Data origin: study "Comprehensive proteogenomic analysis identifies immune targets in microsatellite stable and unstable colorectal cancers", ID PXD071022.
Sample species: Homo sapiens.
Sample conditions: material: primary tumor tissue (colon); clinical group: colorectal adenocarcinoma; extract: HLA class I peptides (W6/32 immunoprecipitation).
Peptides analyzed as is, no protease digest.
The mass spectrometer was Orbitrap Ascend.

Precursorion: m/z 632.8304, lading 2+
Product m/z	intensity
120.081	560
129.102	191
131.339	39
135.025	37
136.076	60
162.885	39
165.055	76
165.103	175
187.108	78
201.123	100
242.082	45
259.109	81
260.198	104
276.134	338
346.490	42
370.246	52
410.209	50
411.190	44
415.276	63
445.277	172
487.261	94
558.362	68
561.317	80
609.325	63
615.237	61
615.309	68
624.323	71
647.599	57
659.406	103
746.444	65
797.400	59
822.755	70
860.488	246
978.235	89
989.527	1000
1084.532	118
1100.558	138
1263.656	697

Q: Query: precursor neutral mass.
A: 1263.646 Da [(m/z − 1.00728) × 2].

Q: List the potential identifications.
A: FQENSTIGQKI - secure

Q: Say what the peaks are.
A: 260.20: y2 | 445.28: y4 | 558.36: y5 | 659.41: y6 | 746.44: y7 | 860.49: y8 | 989.53: y9 | 276.13: b2 | 370.25: y3-H2O | 1100.56: y10-NH3 | 259.11: b2-NH3 | 624.32: prec-NH3(2+) | 120.08: F immonium

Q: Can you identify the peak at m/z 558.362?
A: It is y5 at m/z 558.362: the last 5 residues (IGQKI), charge 1+.

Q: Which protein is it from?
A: Coiled-coil domain-containing protein 93 (CCDC93, Q567U6), residues 74 to 84.

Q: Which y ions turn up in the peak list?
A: y2, y4, y5, y6, y7, y8 and y9.